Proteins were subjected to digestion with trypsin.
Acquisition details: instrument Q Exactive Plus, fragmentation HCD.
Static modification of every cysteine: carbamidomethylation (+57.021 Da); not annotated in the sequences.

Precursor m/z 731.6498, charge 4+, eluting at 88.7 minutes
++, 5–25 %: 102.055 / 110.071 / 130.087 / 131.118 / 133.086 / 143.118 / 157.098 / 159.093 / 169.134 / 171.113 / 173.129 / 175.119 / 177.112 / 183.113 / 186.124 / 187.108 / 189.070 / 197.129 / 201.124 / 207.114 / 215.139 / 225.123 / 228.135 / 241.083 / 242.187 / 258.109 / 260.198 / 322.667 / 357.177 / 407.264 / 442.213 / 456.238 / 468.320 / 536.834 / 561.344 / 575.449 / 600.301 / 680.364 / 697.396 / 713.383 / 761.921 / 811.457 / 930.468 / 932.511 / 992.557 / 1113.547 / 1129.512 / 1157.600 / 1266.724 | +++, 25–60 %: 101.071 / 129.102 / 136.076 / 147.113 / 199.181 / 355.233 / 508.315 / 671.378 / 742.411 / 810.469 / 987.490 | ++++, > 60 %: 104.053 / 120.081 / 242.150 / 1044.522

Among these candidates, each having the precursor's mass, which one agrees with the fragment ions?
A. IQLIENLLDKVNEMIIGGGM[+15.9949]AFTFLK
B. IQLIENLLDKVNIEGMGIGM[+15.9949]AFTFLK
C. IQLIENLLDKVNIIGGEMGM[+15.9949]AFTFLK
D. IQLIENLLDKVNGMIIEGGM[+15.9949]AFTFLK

Choose A, IQLIENLLDKVNEMIIGGGM[+15.9949]AFTFLK.

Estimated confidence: 99%
Marked peaks: 101.071 is Imm-Q; 102.055 is Imm-E; 104.053 is Imm-M; 120.081 is Imm-F; 129.102 is y1-H2O; 130.087 is y1-NH3; 143.118 is int IG-CO; 147.113 is y1; 171.113 is int IG; 225.123 is b2-NH3; 228.135 is int NL; 242.150 is b2; 242.187 is y2-H2O; 260.198 is y2; 355.233 is b3; 357.177 is int IEN; 407.264 is y3; 468.320 is b4; 508.315 is y4; 697.396 is b12++; 761.921 is b13++; 930.468 is y8; 987.490 is y9; 1044.522 is y10; 1157.600 is y11